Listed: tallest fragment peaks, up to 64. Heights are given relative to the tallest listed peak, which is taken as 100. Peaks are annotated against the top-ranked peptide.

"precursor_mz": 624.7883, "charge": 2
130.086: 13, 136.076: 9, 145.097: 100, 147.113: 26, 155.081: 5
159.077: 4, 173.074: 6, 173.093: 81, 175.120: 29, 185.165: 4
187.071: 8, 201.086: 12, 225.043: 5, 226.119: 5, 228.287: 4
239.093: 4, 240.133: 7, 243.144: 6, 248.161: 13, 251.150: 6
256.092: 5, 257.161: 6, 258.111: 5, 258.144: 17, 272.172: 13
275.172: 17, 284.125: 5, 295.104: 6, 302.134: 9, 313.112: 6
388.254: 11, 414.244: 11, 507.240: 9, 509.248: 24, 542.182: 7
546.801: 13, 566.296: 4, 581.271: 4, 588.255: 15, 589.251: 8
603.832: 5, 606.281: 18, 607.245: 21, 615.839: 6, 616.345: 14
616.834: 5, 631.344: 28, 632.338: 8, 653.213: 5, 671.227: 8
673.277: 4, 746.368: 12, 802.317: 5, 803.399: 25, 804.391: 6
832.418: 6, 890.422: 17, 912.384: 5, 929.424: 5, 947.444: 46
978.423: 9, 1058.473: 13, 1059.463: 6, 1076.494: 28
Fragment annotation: 147.113 (y1 +K) | 275.172 (y2 +Q) | 388.254 (y3 +I) | 631.344 (y6 +GGE) | 746.368 (y7 +D) | 803.399 (y8 +G) | 890.422 (y9 +S) | 947.444 (y10 +G) | 1076.494 (y11 +E) | 173.093 (b2 +TA) | 302.134 (b3 +E) | 130.086 (y1-NH3) | 257.161 (y2-H2O) | 258.144 (y2-NH3) | 1058.473 (y11-H2O) | 1059.463 (y11-NH3) | 155.081 (b2-H2O) | 284.125 (b3-H2O) | 145.097 (a2) | 159.077 (EG-CO internal) | 187.071 (EG internal) | 201.086 (AE internal) | 258.111 (AEG internal)
Peptide matches:
- TAEGSGDGGEIQK: very high, 99%
Formula: C49H81N15O23 | Error: -0.7 ppm | Explained intensity: 59% | Cleavages seen: 9 of 12 | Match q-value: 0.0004

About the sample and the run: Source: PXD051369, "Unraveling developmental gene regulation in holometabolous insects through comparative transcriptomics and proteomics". This one is from Bombyx mori. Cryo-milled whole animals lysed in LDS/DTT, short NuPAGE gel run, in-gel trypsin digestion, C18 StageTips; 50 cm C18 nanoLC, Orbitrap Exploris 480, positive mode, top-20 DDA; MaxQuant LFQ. Conditions of this sample: material: whole animal; time: pupa, day 3 post-pupation; stage: pupa. Digested with trypsin. Instrument = Orbitrap Exploris 480; fragmentation = HCD.